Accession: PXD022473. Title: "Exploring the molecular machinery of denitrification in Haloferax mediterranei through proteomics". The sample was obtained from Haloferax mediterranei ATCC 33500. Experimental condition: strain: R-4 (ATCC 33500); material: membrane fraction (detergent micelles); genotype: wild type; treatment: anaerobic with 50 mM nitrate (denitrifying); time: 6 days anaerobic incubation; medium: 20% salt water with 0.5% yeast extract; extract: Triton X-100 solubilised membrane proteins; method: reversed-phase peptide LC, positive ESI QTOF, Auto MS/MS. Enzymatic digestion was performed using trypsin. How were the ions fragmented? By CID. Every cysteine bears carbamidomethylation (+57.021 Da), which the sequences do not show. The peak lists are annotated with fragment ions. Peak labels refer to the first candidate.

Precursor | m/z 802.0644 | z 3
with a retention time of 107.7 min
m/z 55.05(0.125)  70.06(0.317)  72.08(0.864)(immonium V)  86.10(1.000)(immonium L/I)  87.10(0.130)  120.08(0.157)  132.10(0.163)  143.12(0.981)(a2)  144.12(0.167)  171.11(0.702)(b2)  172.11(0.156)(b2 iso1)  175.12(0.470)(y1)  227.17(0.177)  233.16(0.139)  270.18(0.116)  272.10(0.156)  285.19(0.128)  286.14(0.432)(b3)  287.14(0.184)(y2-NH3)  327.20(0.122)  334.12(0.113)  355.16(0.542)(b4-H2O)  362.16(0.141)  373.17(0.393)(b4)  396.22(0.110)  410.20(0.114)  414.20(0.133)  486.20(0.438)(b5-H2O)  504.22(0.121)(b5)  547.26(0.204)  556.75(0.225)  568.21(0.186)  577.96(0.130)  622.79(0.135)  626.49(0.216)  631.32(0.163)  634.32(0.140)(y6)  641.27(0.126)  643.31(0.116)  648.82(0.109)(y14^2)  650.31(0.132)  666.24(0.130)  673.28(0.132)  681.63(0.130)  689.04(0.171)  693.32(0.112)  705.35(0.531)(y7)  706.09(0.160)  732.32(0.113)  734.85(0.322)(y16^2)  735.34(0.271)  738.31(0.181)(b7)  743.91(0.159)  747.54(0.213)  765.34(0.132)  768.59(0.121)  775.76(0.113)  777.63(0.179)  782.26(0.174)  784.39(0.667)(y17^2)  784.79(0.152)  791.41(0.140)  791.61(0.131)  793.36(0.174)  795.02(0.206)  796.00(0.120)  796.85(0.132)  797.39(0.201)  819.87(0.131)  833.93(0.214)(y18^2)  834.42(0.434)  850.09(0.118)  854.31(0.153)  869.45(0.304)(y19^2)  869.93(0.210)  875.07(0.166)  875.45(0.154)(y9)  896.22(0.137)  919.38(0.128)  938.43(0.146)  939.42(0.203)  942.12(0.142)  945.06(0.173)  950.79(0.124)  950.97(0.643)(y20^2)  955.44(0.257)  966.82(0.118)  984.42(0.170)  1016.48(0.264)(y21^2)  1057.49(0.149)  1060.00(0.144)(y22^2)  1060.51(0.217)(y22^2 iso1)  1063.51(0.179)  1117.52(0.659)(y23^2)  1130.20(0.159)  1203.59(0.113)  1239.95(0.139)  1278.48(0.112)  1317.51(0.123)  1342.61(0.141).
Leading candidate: AVDSMYAVVATAAADAGLATAASER with a sodium ion in place of a proton (+21.982 Da) (unlocalised) (0.90)
Source protein: Cytochrome Fbr (hcpG, I3R3Y9); Organism: Haloferax mediterranei